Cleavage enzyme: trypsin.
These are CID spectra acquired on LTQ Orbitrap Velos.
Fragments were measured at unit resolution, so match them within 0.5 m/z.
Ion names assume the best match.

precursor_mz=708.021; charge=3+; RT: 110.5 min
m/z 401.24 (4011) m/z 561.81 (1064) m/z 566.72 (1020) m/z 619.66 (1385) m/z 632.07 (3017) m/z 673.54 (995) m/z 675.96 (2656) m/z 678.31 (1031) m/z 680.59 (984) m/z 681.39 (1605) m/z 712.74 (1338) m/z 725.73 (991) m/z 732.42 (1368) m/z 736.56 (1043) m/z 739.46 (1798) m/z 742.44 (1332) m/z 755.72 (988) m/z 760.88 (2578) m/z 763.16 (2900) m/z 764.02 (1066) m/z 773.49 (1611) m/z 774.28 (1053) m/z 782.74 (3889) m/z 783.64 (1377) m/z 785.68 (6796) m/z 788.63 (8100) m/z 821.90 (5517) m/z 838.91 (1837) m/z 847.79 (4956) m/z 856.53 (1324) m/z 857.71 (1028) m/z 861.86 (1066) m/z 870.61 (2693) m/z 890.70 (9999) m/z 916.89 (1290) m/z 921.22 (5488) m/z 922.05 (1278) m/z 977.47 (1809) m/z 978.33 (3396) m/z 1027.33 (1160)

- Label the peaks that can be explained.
  y16^2 (921.22), y15^2 (847.79), y3 (401.24), y14^2 (782.74), y12^2 (675.96), y17^2 (977.47), y11^2 (619.66), y13^2 (732.42), y8 (856.53), b16^2 (861.86), y10^2 (561.81)

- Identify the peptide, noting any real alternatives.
  APIFETLLDEHGSPVDPER (confident)